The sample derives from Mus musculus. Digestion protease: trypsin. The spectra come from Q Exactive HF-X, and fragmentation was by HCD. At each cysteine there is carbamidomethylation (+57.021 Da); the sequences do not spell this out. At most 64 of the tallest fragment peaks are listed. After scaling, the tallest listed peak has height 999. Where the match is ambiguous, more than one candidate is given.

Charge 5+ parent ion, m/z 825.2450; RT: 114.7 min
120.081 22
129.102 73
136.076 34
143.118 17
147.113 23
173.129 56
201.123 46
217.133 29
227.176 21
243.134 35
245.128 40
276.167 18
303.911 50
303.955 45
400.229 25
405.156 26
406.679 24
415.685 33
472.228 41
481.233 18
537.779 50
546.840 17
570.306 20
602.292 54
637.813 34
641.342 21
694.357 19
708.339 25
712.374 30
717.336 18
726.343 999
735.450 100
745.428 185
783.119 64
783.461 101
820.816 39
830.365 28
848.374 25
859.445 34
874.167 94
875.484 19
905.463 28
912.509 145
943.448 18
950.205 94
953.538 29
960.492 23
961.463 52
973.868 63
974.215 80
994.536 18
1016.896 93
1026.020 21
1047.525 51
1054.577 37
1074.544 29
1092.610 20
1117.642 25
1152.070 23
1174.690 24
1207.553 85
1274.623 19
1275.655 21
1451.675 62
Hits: none found
Observed mass: 4121.189 Da